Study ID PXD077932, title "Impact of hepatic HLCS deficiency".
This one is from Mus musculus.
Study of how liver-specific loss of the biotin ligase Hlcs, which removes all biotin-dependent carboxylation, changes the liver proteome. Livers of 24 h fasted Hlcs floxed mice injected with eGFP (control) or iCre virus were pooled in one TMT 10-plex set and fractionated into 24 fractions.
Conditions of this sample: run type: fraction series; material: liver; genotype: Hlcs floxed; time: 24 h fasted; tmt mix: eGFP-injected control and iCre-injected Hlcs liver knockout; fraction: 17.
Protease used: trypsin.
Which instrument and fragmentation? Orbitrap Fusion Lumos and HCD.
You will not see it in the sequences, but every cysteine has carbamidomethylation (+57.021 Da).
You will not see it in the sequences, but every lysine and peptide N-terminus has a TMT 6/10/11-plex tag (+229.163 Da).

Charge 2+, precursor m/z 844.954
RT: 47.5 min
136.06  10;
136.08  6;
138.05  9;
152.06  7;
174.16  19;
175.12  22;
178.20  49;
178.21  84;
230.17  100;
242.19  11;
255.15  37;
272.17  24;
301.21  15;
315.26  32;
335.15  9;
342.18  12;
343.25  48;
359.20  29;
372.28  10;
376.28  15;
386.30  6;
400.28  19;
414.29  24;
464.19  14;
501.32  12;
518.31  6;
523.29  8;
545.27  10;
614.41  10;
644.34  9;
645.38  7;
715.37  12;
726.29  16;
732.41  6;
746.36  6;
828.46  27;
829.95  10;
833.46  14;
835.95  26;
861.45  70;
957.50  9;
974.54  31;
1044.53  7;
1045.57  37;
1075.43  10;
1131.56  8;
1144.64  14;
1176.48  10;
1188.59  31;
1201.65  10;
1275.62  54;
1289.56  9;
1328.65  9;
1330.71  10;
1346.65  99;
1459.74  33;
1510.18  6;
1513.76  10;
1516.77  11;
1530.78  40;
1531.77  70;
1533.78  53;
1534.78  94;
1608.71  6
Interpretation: LASGSSELAVGESPR
Assignment confidence: 99%
Modifications: only the fixed ones | Theoretical neutral mass: 1687.8944 Da | Cleavages seen: 14 of 14 | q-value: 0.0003 | From protein: Sorting nexin 7 (Snx7, F8WI30) | Residues: 6-20 | Neutral mass: 1687.893 Da
Matched peaks: 175.12 [y1], 272.17 [y2], 359.20 [y3], 545.27 [y5], 644.34 [y6], 715.37 [y7], 828.46 [y8], 957.50 [y9], 1044.53 [y10], 1131.56 [y11], 1188.59 [y12], 1275.62 [y13], 1346.65 [y14], 343.25 [b1], 414.29 [b2], 501.32 [b3], 645.38 [b5], 732.41 [b6], 861.45 [b7], 974.54 [b8], 1045.57 [b9], 1144.64 [b10], 1201.65 [b11], 1330.71 [b12], 255.15 [y2-NH3], 342.18 [y3-NH3], 1328.65 [y14-H2O], 315.26 [a1], 386.30 [a2], 833.46 [a7], 835.95 [parent-H2O²⁺], 230.17 [whole tag]